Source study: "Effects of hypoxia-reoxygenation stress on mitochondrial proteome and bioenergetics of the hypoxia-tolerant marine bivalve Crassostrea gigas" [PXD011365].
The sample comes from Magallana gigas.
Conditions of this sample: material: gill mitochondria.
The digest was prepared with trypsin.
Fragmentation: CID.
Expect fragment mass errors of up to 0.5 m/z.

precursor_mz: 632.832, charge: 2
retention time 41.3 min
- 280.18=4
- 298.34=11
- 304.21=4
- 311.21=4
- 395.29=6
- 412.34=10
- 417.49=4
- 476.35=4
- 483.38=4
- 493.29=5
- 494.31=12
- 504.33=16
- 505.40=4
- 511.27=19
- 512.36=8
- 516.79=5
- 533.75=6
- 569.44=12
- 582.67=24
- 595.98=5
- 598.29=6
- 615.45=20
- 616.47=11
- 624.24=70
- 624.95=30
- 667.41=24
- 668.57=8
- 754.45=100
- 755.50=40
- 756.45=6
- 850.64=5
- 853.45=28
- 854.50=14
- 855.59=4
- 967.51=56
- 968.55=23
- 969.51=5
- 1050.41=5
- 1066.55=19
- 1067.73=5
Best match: TPVNVSYSLER (very strong, 99%)
PTMs: none
Monoisotopic mass: 1263.6459 Da
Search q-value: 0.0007
Protein match: Uncharacterized protein (CGI_10021671, K1Q9W9)
Protein positions: 558-568
Identified fragments:
mz,ion
280.18,b3-H2O+
298.34,b3+
304.21,y2+
395.29,b4-NH3+
412.34,b4+
483.38,a5+
493.29,b5-H2O+
494.31,b5-NH3+
504.33,y4+
505.40,y4+ iso1
511.27,b5+
512.36,b5+ iso1
533.75,y9++
582.67,y10++
598.29,b6+
624.24,precursor-H2O++
667.41,y5+
668.57,y5+ iso1
754.45,y6+
755.50,y6+ iso1
853.45,y7+
854.50,y7+ iso1
967.51,y8+
968.55,y8+ iso1
1066.55,y9+
1067.73,y9+ iso1